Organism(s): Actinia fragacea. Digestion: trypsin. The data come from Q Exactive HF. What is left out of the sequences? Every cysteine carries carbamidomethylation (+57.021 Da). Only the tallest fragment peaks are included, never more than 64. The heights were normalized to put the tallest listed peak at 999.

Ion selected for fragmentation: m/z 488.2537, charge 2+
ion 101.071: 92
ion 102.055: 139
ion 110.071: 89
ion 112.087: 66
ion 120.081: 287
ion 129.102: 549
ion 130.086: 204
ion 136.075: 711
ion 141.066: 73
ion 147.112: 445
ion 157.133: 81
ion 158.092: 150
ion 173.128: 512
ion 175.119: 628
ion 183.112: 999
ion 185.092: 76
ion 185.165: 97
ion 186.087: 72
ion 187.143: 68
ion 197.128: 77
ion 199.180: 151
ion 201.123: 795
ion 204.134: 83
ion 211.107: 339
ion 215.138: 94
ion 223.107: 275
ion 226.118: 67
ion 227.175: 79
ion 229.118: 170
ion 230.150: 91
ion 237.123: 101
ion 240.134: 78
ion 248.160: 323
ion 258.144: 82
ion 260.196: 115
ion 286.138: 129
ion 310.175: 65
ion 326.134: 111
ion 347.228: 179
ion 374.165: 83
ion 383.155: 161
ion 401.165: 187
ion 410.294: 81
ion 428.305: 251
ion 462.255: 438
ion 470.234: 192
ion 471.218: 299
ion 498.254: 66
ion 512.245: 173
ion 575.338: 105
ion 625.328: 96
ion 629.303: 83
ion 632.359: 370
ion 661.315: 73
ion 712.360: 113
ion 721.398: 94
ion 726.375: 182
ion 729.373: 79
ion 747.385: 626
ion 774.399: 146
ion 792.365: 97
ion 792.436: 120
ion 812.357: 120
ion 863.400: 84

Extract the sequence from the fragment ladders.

The neutral mass calculated from the precursor m/z 488.2537 and charge 2+ is 974.493 Da.

y series, reading in from the C-terminus, initial value water plus a proton (19.018):
y1 147.112: +128.094 = K
y2 248.160: +101.048 = T
y3 347.228: +99.068 = V
y4 462.255: +115.027 = D
y5 575.338: +113.083 = L/I
y6 632.359: +57.021 = G
y7 747.385: +115.026 = D
The whole peptide (MH+) lies 228.12 above the last y ion, matching a gap that could be D + L/I, or E + V

The b ladder begins at 1.007 (a proton) and is read from the N-terminus:
b2 229.118: +228.111 = a gap that could be D + L/I, or E + V, or M + P
b4 401.165: +172.047 = a gap that could be D + G

Result: <228.111>DGLDVTK, incomplete where a mass is shown. L = Leu or Ile.

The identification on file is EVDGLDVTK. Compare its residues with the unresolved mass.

Gap 228.111 -> EV (228.111)
Peptide mass: 974.492 Da (calculated).

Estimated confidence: very strong, 99%
Peak labels:
m/z 102.055: a1
m/z 129.102: y1-H2O
m/z 130.086: y1-NH3
m/z 147.112: y1
m/z 201.123: a2
m/z 211.107: b2-H2O
m/z 229.118: b2
m/z 230.150: y2-H2O
m/z 248.160: y2
m/z 286.138: int. DGL
m/z 326.134: b3-H2O
m/z 347.228: y3
m/z 383.155: b4-H2O
m/z 401.165: b4
m/z 462.255: y4
m/z 575.338: y5
m/z 632.359: y6
m/z 729.373: y7-H2O
m/z 747.385: y7